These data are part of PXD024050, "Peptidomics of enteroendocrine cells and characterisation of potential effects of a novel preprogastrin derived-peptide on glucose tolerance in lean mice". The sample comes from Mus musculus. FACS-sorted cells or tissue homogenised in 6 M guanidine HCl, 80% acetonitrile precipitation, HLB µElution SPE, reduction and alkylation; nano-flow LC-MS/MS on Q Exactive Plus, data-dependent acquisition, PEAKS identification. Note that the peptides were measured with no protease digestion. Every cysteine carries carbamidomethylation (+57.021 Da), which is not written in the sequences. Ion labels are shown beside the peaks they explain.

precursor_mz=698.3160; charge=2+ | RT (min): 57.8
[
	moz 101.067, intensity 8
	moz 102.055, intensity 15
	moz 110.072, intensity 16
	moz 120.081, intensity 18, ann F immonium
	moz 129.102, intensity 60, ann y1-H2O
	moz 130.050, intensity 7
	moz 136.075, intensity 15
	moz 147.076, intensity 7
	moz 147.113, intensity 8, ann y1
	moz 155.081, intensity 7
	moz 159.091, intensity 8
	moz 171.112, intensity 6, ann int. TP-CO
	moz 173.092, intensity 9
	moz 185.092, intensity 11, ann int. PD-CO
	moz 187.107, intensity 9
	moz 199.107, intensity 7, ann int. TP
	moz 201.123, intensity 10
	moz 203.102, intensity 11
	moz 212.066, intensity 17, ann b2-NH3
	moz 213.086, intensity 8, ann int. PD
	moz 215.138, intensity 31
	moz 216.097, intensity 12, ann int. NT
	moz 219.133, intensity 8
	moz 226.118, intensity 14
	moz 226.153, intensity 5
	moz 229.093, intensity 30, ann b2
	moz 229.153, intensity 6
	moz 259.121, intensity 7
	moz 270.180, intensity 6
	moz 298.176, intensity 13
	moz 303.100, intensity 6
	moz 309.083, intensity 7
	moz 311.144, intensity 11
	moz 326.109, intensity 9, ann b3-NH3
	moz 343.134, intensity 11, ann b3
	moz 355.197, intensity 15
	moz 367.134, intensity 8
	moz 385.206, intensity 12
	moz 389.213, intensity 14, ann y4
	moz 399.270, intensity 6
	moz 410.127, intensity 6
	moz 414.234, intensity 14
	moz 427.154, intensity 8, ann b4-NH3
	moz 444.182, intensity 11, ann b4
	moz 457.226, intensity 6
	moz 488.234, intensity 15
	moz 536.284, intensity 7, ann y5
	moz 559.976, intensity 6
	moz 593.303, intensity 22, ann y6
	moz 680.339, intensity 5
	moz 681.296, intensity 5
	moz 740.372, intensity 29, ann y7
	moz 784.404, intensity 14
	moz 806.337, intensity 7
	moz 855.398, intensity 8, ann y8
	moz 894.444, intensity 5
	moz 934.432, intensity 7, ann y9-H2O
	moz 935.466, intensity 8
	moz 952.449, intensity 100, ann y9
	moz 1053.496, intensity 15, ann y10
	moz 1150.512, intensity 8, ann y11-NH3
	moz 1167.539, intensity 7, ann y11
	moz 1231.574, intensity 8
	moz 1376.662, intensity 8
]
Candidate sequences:
#1 NNNTPDFGFGGQK: 0.99
Modifications: none; Molecular formula: C60H86N18O21; Explained intensity: 53%; Source protein: Far upstream element-binding protein 2 (Khsrp, Q3U0V1); Location: 98-110; Taxon: Mus musculus; Neutral mass: 1394.617 Da; Order not shown by the fragments: G10-Q12